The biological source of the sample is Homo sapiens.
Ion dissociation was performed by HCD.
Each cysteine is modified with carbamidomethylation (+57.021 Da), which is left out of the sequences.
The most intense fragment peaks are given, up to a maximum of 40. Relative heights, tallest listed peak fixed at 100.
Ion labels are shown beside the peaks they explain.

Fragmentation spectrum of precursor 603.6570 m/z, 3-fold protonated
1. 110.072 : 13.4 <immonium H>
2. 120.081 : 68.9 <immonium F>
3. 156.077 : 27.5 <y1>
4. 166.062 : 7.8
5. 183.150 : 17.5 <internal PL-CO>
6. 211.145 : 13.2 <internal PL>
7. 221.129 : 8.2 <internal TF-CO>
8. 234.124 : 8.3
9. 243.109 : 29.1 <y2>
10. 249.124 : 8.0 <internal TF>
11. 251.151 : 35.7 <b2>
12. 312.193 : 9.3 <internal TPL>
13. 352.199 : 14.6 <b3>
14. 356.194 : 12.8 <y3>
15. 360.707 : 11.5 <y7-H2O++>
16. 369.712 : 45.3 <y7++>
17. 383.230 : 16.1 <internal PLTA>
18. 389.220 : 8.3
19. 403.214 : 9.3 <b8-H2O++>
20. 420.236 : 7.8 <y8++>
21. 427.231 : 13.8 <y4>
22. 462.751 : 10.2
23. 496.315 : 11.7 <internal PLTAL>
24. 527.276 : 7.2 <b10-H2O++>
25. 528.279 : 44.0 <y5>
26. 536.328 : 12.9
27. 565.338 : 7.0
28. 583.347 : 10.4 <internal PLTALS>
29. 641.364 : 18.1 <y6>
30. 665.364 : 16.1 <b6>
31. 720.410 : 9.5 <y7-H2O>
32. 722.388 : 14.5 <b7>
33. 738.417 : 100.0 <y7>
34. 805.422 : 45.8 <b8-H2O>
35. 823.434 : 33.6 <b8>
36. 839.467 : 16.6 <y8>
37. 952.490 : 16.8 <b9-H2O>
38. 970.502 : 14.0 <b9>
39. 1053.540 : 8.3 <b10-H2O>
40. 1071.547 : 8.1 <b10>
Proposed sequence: LHTLAEGTFTPLTALSH
Posterior probability: 99%
Other contenders: none in contention
Modifications: none; Chemical formula: C82H129N21O25; Calculated mass: 1807.9468 Da; Mass error: +1.3 ppm; Share of listed intensity explained: 93%; Cleavages seen: 13 of 16; From protein: Immunoglobulin superfamily containing leucine-rich repeat protein (ISLR, O14498); Protein positions: 158-174; Neutral mass: 1807.949 Da; Stretches of unproven order: L1-H2, L4-E6